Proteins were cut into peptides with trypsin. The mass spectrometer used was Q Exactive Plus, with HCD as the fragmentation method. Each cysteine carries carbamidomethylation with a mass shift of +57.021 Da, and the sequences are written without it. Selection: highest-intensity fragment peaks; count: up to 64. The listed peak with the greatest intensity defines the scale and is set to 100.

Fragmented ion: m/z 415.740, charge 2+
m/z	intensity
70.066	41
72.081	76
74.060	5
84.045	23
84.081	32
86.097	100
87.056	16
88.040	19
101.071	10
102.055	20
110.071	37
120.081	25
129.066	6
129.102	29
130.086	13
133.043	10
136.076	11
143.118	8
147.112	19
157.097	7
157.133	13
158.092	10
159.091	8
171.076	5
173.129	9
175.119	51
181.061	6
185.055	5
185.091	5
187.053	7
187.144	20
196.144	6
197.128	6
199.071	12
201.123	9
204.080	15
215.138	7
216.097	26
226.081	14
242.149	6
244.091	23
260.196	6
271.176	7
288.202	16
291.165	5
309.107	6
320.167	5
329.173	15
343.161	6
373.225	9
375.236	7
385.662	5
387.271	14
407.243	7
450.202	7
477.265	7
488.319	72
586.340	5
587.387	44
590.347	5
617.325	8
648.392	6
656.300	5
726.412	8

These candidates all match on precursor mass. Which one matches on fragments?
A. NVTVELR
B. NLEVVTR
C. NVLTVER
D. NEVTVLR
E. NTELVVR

Choice D, NEVTVLR. Matched b and y ions: 2 for A, 2 for B, 1 for C, 7 for D and 2 for E.

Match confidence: almost certain, 99%
Interpreted peaks:
y1 175.119
y2 288.202
y3 387.271
y4 488.319
y5 587.387
b2 244.091
b3 343.161
y1-NH3 158.092
y2-NH3 271.176
b2-H2O 226.081
a1 87.056
a2 216.097
internal-VT-CO 173.129
internal-VT 201.123
immonium V 72.081
immonium T 74.060
immonium E-H2O 84.045
immonium L/I 86.097
immonium E 102.055